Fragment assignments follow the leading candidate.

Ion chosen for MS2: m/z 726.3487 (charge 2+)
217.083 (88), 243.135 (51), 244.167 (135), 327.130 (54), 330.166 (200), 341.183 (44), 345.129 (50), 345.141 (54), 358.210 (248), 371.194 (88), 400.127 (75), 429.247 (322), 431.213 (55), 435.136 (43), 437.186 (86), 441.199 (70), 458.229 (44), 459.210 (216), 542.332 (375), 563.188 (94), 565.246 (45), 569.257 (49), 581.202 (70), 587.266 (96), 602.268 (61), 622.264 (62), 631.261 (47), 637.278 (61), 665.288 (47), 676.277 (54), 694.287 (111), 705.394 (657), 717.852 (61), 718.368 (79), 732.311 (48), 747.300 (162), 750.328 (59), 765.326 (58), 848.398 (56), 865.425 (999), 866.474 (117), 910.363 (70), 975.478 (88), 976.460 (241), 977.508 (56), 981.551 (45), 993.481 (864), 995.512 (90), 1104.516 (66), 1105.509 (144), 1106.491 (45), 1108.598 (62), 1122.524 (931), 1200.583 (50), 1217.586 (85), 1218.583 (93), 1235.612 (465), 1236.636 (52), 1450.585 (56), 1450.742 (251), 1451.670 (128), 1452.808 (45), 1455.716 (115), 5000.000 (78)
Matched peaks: {"y7": 865.425, "y9": 1122.524, "y8": 993.481, "y6": 705.394, "y10": 1235.612, "y5": 542.332, "y4": 429.247, "y3": 358.210, "y8-17": 976.460, "b4": 459.210, "b3": 330.166, "b6": 747.300, "y9-17": 1105.509, "y2": 244.167, "b5": 587.266, "y10-17": 1218.583, "int(IEQ)": 371.194, "b2": 217.083, "int(C(cam)YL)": 437.186, "b4-18": 441.199, "int(EQC(cam)Y)": 581.202, "b7": 910.363, "y9-18": 1104.516, "y7-17": 848.398, "a4": 431.213, "int(EI)": 243.135, "b5-18": 569.257, "int(QC(cam)YL)": 565.246, "y3-17": 341.183}
Top candidate: SEIEQC(cam)YLANPK
Reliability: 99%
PTMs: carbamidomethylation on C6 | Formula: C62H98N16O22S | Calculated monoisotopic mass: 1450.6762 Da | Explained intensity: 73% | Bond coverage: 9 of 11 | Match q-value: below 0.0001 | Residues the ladder does not order: S1-E2, P11-K12

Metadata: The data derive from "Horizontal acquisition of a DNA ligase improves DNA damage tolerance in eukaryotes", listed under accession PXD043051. Taxonomy: Adineta vaga. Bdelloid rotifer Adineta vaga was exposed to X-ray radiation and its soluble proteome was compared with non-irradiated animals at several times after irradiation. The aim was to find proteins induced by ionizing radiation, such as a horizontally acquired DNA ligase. The proteins had been digested by trypsin. Note that the instrument was timsTOF Pro.